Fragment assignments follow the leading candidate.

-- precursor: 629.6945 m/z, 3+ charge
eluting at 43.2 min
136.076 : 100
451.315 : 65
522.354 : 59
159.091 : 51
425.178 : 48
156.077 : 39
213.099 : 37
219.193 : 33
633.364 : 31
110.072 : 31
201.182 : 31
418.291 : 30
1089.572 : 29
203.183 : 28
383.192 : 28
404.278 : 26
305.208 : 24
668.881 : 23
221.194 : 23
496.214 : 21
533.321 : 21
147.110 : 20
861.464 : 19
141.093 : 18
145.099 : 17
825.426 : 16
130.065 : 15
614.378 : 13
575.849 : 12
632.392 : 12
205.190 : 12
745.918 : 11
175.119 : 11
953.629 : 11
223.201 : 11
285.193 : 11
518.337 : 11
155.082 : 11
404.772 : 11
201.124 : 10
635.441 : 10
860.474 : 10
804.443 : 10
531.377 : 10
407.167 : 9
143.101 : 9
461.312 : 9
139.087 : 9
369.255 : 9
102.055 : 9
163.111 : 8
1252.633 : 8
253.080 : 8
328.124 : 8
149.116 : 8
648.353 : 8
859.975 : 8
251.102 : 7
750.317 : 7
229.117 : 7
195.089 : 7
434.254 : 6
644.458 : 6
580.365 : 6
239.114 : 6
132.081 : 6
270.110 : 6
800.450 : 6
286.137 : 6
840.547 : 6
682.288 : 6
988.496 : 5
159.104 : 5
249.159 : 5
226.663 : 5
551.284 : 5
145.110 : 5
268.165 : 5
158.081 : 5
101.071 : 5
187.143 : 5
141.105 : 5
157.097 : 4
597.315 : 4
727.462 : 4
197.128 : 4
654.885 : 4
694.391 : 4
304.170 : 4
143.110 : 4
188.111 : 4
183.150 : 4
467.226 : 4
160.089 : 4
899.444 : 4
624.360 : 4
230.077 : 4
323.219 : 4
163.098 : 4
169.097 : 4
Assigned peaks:
  136.076 imm. Y
  451.315 y1
  522.354 y2
  1089.572 b8
  404.278 b1
  668.881 y10-H2O²⁺
  533.321 b2
  861.464 b6
  614.378 b3-H2O
  632.392 b3
  635.441 y3
  804.443 b5
  102.055 imm. E
  1252.633 b9
  286.137 internal EVG
  230.077 internal GDG
Candidate peptides: {"[+304.2054]-VEVGDGLDYIAK[+304.2054]": "99%"}
Modifications: an iTRAQ 8-plex tag on the N-terminus and an iTRAQ 8-plex tag on K12
Elemental formula: C71[13C]14H139N19[15N]2O26
Matched intensity: 30%
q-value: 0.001
Observed mass: 1886.062 Da
Residues whose order the peaks leave open: G4-D5, L7-D8

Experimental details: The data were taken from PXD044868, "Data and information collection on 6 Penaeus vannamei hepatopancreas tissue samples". The origin of the sample is Penaeus vannamei. The peptides come from proteins digested with trypsin. The data come from Q Exactive HF.